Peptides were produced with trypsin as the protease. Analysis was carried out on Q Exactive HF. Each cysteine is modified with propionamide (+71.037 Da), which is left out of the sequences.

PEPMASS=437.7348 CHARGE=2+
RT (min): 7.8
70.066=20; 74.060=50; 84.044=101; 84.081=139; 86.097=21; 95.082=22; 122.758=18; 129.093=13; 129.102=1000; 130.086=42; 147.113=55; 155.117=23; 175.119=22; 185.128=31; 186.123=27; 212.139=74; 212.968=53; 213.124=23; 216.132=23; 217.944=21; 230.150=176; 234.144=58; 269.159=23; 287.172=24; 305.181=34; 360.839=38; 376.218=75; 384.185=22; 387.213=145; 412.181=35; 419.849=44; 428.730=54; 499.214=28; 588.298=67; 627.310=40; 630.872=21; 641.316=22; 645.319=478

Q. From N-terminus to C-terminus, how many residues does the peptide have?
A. Number of residues: 9.

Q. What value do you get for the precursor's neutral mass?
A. A neutral mass of 873.455 Da follows from (m/z − 1.00728) × 2.

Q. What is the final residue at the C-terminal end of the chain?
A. Lysine, symbol K.

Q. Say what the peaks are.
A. {"y1": 147.11, "y2": 234.14, "y3": 305.18, "y4": 376.22, "y6": 588.30, "y7": 645.32, "y8(2+)": 387.21, "b2": 230.15, "b3": 287.17, "y1-18": 129.10, "y1-17": 130.09, "y2-18": 216.13, "y7-18": 627.31, "b2-18": 212.14, "b2-17": 213.12, "b3-18": 269.16, "a1": 74.06, "parent-18(2+)": 428.73, "KG internal": 186.12, "imm P": 70.07, "imm K-17": 84.08}

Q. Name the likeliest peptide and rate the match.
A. TKGPDAASK - confident